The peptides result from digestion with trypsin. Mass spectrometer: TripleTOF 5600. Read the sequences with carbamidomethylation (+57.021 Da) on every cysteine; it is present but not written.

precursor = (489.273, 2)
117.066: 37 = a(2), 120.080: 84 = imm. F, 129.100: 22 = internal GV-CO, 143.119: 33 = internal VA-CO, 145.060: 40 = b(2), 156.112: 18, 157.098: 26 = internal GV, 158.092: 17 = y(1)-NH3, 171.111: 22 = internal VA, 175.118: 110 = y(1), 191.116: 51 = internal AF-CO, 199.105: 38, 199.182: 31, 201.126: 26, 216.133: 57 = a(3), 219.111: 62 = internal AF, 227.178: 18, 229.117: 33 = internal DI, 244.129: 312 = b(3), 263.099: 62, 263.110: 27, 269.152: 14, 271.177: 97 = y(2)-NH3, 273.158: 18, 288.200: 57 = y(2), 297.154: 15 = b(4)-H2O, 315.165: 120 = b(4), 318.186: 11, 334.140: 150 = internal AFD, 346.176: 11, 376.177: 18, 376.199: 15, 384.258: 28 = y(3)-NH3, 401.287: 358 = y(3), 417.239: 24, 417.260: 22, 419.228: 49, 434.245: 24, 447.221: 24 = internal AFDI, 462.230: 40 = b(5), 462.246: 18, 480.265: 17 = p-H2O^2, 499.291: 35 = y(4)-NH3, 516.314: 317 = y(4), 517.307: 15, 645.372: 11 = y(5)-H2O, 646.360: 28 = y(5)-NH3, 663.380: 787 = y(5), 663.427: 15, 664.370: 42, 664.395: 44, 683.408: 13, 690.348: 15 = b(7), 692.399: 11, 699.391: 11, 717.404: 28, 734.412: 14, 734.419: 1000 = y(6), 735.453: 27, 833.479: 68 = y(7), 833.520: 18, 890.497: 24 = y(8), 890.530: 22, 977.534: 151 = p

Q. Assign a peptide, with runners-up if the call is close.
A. SGVAFDILR - 99%

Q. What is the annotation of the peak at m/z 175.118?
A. That's y(1) at m/z 175.118, in other words the last residue (R), charge 1+.

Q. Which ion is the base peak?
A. That's y(6) at m/z 734.419, in other words the last 6 residues (AFDILR), charge 1+.